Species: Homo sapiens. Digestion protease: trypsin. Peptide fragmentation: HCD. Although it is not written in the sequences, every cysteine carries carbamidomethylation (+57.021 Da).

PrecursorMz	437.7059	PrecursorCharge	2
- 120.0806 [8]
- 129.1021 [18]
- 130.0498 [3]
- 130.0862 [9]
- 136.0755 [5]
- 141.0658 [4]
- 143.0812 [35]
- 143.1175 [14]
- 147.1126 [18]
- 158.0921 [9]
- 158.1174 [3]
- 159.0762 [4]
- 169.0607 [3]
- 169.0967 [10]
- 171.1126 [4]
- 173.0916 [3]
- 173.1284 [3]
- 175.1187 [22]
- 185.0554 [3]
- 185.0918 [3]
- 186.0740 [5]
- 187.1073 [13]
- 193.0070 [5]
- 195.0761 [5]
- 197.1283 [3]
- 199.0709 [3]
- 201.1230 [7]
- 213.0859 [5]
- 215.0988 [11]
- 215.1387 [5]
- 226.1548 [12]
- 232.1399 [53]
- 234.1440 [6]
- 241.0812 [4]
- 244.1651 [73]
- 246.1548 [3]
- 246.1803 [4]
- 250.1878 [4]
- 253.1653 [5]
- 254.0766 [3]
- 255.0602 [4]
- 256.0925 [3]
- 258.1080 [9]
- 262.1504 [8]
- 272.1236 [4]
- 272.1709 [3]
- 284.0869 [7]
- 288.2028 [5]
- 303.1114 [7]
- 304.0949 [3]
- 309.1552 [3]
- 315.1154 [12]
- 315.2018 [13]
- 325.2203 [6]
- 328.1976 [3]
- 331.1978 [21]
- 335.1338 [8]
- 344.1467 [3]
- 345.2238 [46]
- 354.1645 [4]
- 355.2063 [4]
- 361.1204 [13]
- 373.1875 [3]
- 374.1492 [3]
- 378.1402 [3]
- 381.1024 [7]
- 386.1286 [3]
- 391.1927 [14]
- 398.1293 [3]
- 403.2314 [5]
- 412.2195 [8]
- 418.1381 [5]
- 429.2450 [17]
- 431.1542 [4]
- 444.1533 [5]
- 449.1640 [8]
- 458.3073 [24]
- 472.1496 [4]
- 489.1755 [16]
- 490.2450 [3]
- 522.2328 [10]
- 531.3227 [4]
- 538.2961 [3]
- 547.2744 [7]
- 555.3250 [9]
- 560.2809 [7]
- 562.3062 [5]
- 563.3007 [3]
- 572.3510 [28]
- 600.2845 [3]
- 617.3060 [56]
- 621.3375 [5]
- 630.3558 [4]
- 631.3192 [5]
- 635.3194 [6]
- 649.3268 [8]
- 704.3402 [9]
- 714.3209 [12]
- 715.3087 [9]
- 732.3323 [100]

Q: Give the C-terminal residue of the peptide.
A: Lysine, written K.

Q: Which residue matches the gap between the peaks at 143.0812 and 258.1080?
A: Here the gap is 115.0268, a match for aspartate (D) with its residue mass of 115.0269.

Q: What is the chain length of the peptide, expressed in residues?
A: 8 residues.

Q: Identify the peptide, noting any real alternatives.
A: (carb)-VDGMNAPK
Confidence: almost certain

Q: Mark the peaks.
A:
- 732.3323: y7
- 244.1651: y2
- 617.3060: y6
- 143.0812: b1
- 129.1021: y1-H2O
- 147.1126: y1
- 429.2450: y4
- 315.2018: y3
- 714.3209: y7-H2O
- 226.1548: y2-H2O
- 130.0862: y1-NH3
- 258.1080: b2
- 715.3087: y7-NH3
- 412.2195: y4-NH3
- 303.1114: internal-GMN
- 560.2809: y5
- 418.1381: internal-DGMN
- 309.1552: y6++
- 304.0949: internal-DGM
- 374.1492: internal-GMNA
- 600.2845: y6-NH3

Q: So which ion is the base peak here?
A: The ion y7 accounts for m/z 732.3323: the last 7 residues (DGMNAPK), charge 1+.